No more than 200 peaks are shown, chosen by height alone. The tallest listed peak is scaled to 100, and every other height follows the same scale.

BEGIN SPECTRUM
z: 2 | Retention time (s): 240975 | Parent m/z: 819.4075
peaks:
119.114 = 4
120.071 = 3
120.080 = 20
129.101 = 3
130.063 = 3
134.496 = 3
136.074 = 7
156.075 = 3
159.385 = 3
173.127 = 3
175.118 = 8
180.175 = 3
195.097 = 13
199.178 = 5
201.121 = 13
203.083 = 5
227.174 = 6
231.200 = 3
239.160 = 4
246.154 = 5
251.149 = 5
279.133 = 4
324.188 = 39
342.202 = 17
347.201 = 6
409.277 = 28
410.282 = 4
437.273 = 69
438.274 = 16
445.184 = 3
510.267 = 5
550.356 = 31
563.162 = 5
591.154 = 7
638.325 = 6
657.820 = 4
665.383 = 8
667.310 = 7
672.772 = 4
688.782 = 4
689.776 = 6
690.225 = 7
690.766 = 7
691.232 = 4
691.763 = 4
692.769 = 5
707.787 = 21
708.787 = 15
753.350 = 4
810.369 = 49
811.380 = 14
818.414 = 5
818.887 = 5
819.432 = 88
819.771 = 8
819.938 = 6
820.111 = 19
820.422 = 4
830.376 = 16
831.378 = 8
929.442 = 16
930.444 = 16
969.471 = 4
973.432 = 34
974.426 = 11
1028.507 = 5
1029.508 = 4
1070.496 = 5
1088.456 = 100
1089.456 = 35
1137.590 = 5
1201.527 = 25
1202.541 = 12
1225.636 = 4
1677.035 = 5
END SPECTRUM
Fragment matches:
y1 175.118
y2 246.154
y3 347.201
y4 510.267
y5 638.325
y6 753.350
y7 810.369
y8 973.432
y9 1088.456
y11++ 657.820
b3 324.188
b4 437.273
b5 550.356
b6 665.383
a4 409.277
internal-LI-CO 199.178
internal-LI 227.174
internal-LID 342.202
Imm-Y 136.074
a4 isotope 410.282
b4 isotope 438.274
y7 isotope 811.380
y9 isotope 1089.456
Proposed peptides:
1. (pyro)-QLVLIDYGDQYTAR, very strong
Modifications: cyclisation to pyroglutamate on the N-terminus
Molecular formula: C74H112N18O24
Precursor error: -5.6 ppm
Share of listed intensity explained: 52%
Source protein: Nucleoside diphosphate kinase homolog 7 (NME7, Q9Y5B8)
Protein positions: 72-85
Residues whose order the peaks leave open: Q1-V3

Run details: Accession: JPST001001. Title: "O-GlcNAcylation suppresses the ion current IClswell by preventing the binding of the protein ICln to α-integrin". Derived from Homo sapiens. Peptides were generated by digestion with trypsin. Acquired on Q Exactive.